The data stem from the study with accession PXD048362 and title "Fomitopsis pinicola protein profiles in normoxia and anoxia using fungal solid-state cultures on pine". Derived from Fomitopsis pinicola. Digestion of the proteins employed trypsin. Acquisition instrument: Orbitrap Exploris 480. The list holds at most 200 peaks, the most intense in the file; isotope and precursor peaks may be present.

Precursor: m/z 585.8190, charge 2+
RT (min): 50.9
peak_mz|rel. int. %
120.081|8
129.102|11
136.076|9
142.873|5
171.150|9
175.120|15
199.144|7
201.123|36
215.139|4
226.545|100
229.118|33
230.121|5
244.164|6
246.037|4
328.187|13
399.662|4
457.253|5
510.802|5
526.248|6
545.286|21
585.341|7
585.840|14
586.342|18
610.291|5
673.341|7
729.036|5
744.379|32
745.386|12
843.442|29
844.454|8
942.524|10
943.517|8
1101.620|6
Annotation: 175.120 = y1, 545.286 = y4, 673.341 = y5, 744.379 = y6, 843.442 = y7, 942.524 = y8, 229.118 = b2, 328.187 = b3, 201.123 = a2, 171.150 = internal VV-CO, 199.144 = internal VV, 230.121 = b2 isotope, 745.386 = y6 isotope
ID: DIVVAQPC[Carbamidomethyl]LR, probability 99%
Mods: carbamidomethylation on C8 | Molecular formula: C50H87N15O15S | Mass error: +0.7 ppm | Matched intensity: 49% | From protein: Uncharacterized protein (FOMPIDRAFT_1138867, S8EN94) | Measured neutral mass: 1169.623 Da